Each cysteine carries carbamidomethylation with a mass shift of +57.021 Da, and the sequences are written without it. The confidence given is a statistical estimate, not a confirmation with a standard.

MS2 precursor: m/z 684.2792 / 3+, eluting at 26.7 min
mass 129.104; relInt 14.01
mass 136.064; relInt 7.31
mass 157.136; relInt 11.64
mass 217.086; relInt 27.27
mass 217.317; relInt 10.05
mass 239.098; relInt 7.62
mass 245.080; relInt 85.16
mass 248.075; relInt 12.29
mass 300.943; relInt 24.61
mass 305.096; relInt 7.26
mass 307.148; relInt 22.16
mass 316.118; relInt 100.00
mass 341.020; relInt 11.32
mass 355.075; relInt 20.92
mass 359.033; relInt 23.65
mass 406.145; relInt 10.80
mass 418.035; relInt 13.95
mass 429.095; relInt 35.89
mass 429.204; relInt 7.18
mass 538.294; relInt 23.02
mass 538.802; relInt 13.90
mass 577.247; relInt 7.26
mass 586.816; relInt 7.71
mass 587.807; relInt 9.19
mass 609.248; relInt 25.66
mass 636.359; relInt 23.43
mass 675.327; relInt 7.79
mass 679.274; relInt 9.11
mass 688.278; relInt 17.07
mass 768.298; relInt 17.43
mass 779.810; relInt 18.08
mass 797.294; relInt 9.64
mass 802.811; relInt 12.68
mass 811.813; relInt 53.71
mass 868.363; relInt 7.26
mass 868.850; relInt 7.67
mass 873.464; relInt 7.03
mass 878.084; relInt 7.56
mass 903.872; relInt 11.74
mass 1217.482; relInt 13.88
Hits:
1. DEAISCGTPDAHGGNM(ox)DCK: 90%
Modifications: oxidation on M16; Calculated mass: 2049.7826 Da; Mass error: +16.1 ppm; Matched intensity: 64%; Bonds covered: 8 of 18; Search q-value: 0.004; From protein: Acetamidase/formamidase family protein (RAK27_07005, A0AAW9JT11); Order not shown by the fragments: D1-E2, G7-T8, P9-H12, G13-D17, C18-K19
Fragment assignments: b3 at 316.118, b2 at 245.080, y15(2+) at 811.813, a2 at 217.086, y11(2+) at 609.248, y2 at 307.148, y15-CH4SO(2+) at 779.810, y14(2+) at 768.298, y13(2+) at 688.278, y1-H2O at 129.104, y11 at 1217.482, y15-H2O(2+) at 802.811, int(SC) at 248.075, y17(2+) at 903.872, int(SCGT) at 406.145, y7 at 797.294, y13-H2O(2+) at 679.274, y11-CH4SO(2+) at 577.247, int(SCG) at 305.096, y16(2+) at 868.363, b4 at 429.204

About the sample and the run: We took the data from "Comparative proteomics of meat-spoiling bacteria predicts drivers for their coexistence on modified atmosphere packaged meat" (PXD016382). Experimental condition: material: bacterial cells; medium: meat simulation medium; time: exponential growth phase. Proteolytic enzyme: trypsin. Precursors were fragmented using HCD; instrument: Q Exactive HF-X.